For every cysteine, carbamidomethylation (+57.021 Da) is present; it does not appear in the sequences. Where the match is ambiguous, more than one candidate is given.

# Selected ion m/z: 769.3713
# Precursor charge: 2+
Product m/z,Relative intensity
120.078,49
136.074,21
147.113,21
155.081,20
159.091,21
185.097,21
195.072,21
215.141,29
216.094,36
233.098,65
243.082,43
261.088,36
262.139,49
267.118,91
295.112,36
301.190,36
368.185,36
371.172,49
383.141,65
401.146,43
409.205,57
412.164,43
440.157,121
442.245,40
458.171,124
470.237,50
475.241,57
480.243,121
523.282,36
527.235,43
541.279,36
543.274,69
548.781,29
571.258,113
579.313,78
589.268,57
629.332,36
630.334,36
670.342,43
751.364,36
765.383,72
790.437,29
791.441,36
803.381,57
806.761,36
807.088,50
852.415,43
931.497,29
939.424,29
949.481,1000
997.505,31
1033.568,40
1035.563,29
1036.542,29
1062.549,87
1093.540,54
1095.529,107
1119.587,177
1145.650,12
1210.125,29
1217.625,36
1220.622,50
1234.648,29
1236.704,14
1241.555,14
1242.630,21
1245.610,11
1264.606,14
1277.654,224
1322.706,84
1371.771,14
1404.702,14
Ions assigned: y1+ +K = 147.11, y2+ +D = 262.14, y3+ +F = 409.21, y4+ +A = 480.24, y5+ +V = 579.31, y6+ +W = 765.38, y7+ +S = 852.42, y8+ +P = 949.48, y8++ = 475.24, y9+ +L = 1062.55, y10+ +G = 1119.59, y11+ +T = 1220.62, y12+ +G = 1277.65, b2+ +EM = 261.09, b6+ = 589.27, y12-H2O++ = 630.33, b2-H2O+ = 243.08, b4-H2O+ = 401.15, b5-H2O+ = 458.17, b6-H2O+ = 571.26, a2+ = 233.10, int PSW = 371.17, int PSWV = 470.24, imm F = 120.08, imm W = 159.09
Interpretation: EMGTGLPSWVAFDK 0.99
Formula: C70H104N16O21S | Precursor error: -0.1 ppm | Matched intensity: 60% | Backbone bonds with an ion: 12 of 13 | Measured neutral mass: 1536.728 Da | Residues whose order the peaks leave open: E1-M2

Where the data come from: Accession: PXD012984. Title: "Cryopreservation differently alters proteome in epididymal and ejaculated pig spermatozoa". Material from Sus scrofa domesticus was analysed. Sperm pellets extracted in urea/thiourea/CHAPS buffer, cleaned by 1D SDS-PAGE, in-gel trypsin digestion; nanoLC C18 180 min gradient on TripleTOF 5600, data-dependent acquisition for the spectral library and SWATH for quantification. The sample was digested using trypsin. Data were collected on TripleTOF 5600.